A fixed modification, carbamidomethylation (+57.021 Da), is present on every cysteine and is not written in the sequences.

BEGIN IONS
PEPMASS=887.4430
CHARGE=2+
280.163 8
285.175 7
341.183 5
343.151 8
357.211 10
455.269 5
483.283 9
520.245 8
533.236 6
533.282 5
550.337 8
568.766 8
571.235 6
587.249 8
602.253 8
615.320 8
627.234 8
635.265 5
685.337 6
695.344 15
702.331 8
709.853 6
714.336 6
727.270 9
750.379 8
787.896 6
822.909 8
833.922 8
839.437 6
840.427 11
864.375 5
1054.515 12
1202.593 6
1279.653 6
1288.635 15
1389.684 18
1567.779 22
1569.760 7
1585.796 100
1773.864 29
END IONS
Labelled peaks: y7 839.437; y9 +TN 1054.515; y11 +SF 1288.635; y12 +T 1389.684; y12^2 695.344; y14 +PV 1585.796; y14-H2O 1567.779
Ranked matches:
  STPVTSFTNEDLLHGR (confidence 90%)
Mods: none
Chemical formula: C76H120N22O27
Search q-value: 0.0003

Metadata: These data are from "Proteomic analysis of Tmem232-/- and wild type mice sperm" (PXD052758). This sample is of Mus musculus origin. Sample details: material: sperm from caudal epididymis; time: 8 weeks old; multiplexed genotypes: Tmem232 knockout and wild type. The enzyme used for digestion was trypsin. Acquisition instrument: timsTOF Pro. The peak lists were processed by MaxQuant, which moves fragments of known charge to their 1+ m/z.